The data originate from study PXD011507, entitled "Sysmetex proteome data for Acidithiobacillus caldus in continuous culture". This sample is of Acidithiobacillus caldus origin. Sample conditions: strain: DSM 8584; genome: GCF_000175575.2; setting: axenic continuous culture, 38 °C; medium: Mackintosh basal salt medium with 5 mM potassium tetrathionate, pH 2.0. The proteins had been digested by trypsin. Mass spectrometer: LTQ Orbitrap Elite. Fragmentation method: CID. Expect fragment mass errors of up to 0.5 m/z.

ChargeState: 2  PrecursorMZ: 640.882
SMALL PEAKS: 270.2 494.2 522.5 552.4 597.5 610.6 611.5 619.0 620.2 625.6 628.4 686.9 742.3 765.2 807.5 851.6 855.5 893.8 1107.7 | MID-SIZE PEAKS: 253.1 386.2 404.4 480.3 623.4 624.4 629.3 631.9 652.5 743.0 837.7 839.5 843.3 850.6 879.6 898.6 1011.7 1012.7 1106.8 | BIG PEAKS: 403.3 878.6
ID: IRIGVLPEPMR
How sure: 0.99
Mods: none
Elemental formula: C57H101N17O14S
Calculated mass: 1279.7435 Da
Share of listed intensity explained: 64%
Bonds covered: 5 of 10
Residues the ladder does not order: I1-R2, G4-L6, P7-E8, P9-M10
Ion assignments: b8 = 878.6, y3 = 403.3, b8 isotope = 879.6, parent-H2O++ = 631.9, y9 = 1011.7, y5 = 629.3, y8 = 898.6, a8 = 850.6, b6 = 652.5, y9 isotope = 1012.7, b2-NH3 = 253.1, y3-NH3 = 386.2, b10 = 1106.8, y3 isotope = 404.4, b10 isotope = 1107.7, b2 = 270.2, y5-H2O = 611.5, b5-NH3 = 522.5